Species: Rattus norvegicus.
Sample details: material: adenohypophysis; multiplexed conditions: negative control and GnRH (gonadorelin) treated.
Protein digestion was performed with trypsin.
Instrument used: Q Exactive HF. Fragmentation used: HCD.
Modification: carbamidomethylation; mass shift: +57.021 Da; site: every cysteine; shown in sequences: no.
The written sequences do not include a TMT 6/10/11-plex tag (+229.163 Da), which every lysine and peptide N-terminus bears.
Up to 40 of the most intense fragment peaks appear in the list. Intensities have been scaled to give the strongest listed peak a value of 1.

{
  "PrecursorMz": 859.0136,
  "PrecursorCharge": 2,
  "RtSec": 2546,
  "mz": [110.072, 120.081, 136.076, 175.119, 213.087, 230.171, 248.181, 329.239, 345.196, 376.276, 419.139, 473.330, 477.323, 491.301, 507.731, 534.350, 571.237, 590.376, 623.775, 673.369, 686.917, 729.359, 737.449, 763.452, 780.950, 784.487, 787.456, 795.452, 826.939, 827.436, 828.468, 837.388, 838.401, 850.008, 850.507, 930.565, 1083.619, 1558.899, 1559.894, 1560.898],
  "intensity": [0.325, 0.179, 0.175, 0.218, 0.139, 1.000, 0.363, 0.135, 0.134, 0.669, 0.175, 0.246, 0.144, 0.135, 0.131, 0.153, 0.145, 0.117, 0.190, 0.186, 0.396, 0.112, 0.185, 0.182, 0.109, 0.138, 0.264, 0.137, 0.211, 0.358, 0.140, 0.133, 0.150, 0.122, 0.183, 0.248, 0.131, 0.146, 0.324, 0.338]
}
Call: DLKDYFTK
Est. probability: 98%
Theoretical neutral mass: 1716.0067 Da
Precursor error: +3.5 ppm
Matched intensity: 39%
Cleavages seen: 4 of 7
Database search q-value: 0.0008
Measured neutral mass: 1716.013 Da
Residues whose order the peaks leave open: L2-D4, Y5-F6
Fragment matches: {"Imm-F": 120.081, "Imm-Y": 136.076, "cleaved tag": 230.171, "b1": 345.196, "y1": 376.276, "y2": 477.323, "y7++": 686.917, "y4": 787.456, "prec-H2O++": 850.008, "prec-H2O++ isotope": 850.507, "b4": 930.565}